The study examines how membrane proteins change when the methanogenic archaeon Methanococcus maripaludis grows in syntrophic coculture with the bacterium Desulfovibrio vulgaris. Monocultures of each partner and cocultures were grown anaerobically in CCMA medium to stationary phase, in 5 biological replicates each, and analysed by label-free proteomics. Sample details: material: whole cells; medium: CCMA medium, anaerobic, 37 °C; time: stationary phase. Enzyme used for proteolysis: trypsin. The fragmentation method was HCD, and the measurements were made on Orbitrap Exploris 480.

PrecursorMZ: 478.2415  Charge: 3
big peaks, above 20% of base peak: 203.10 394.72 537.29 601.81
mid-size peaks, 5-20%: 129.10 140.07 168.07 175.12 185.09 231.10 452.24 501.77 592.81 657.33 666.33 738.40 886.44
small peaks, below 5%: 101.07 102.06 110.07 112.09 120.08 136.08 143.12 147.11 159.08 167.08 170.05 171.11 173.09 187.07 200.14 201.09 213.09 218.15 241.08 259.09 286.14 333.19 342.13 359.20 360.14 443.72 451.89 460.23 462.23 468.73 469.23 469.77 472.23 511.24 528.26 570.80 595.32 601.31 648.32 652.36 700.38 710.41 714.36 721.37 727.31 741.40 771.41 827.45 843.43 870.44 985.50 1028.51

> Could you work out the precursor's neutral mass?
1431.703 Da; that is (m/z − 1.00728) times 3.

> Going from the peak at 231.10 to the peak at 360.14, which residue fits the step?
The spacing of 129.04 matches glutamate (E), whose residue mass is 129.04.

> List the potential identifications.
TEEAVDAVREGTR [secure]

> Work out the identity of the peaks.
102.06: Imm-E, 112.09: Imm-R-NH3, 143.12: internal AV-CO, 159.08: internal GT, 171.11: internal AV, 173.09: internal EA-CO, 175.12: y1+, 187.07: internal DA, 201.09: internal EA, 203.10: a2+, 213.09: b2-H2O+, 231.10: b2+, 241.08: internal EE-H2O, 259.09: internal EE, 286.14: internal AVD, 333.19: y3+, 342.13: b3-H2O+, 359.20: y6++, 360.14: b3+, 394.72: y7++, 443.72: y8-NH3++, 452.24: y8++, 462.23: y4+, 472.23: precursor-H2O+++, 501.77: y9++, 537.29: y10++, 592.81: y11-H2O++, 601.31: y5-NH3+, 601.81: y11++, 657.33: y12-H2O++, 666.33: y12++, 700.38: y6-NH3+, 771.41: y7-NH3+, 886.44: y8-NH3+, 985.50: y9-NH3+

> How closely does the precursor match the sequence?
theoretical_mz=478.2391; error=+5.1 ppm.

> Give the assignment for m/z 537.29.
Identity of m/z 537.29: y10++ - the last 10 residues (AVDAVREGTR), charge 2+.